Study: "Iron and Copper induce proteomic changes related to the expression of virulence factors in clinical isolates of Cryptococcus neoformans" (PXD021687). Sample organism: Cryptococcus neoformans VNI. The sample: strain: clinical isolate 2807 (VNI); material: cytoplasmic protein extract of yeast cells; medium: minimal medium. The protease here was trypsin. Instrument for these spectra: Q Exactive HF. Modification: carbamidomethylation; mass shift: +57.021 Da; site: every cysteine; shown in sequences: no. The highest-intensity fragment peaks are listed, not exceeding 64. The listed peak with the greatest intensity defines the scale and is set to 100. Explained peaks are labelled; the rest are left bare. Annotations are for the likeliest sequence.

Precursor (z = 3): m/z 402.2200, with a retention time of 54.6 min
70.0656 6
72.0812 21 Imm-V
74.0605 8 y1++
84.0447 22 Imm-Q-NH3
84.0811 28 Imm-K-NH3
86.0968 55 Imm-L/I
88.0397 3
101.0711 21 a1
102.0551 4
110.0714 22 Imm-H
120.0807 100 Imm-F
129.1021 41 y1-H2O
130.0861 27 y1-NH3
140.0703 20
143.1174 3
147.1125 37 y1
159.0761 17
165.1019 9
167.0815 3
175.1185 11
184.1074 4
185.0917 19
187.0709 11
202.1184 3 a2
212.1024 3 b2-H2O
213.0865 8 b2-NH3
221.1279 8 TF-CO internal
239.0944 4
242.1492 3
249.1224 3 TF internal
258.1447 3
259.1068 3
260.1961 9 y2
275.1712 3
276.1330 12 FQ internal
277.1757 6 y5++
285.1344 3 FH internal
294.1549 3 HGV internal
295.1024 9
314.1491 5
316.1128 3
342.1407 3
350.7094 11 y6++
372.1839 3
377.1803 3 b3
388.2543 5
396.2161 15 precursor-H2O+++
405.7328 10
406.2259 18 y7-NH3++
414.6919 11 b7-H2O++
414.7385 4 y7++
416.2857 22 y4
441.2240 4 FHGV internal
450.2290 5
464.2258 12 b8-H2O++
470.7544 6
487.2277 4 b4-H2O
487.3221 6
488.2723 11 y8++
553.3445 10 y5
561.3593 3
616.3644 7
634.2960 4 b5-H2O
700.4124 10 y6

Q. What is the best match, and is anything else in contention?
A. QTFQFHGVIK
Probability correct: 0.99
Other contenders: nothing close

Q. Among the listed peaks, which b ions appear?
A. b3.

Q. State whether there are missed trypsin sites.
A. No missed cleavages.

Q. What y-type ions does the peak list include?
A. y1, y2, y4, y5, y6, y7 and y8.

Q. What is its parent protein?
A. assimilatory sulfite reductase (NADPH) (CNAG_05070, J9VNZ3), residues 903 to 912.